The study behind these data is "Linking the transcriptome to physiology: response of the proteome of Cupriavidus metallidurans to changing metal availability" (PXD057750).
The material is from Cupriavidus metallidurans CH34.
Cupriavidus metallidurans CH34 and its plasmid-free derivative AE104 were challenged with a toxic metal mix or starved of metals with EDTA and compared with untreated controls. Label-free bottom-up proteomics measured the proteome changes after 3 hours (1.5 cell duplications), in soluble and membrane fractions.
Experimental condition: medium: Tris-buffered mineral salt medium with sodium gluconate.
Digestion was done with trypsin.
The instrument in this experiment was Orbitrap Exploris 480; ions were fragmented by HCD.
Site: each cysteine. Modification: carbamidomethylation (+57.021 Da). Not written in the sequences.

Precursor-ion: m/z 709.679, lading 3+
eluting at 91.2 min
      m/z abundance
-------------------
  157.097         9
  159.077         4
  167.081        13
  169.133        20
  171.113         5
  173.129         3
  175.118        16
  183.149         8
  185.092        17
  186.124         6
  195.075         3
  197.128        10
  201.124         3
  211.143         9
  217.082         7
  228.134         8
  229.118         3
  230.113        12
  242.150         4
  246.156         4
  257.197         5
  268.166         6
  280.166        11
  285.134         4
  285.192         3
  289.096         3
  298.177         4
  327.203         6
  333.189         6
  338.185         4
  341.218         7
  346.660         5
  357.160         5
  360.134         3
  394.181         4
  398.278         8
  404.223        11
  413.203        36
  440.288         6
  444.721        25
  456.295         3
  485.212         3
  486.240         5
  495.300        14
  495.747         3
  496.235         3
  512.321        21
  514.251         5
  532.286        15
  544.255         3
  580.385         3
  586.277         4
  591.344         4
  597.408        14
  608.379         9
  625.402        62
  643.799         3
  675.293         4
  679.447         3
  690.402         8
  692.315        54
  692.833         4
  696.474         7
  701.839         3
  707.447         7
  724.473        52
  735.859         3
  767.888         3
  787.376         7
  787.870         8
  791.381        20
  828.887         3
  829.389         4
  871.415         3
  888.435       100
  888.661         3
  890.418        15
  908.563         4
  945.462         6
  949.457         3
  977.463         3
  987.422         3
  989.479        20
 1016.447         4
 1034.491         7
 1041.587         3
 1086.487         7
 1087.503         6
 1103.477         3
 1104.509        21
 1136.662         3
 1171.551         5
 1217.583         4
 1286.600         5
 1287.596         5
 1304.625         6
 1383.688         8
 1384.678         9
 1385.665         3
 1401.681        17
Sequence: TQLQWAIDHGGDDYAPLAR
Probability correct: 90%
Lower-ranked matches: none
PTMs: none
Molecular formula: C94H139N27O30
Matched intensity: 10%
Cleavages seen: 11 of 18
Protein match: Ancillary SecYEG translocon subunit (Rmet_2104, Q1LLJ3)
Species: Cupriavidus metallidurans
Observed mass: 2126.015 Da
Identified fragments: 175.118 -> y1; 230.113 -> b2; 690.402 -> y6; 1034.491 -> y10; 1304.625 -> b12-H2O; 1287.596 -> y12 M+1; 1171.551 -> y11; 1286.600 -> y12; 829.389 -> y15^2 M+1; 586.277 -> y11^2; 246.156 -> y2; 828.887 -> y15^2; 735.859 -> y14^2; 977.463 -> y9; 456.295 -> y4; 643.799 -> y12^2; 949.457 -> y17^2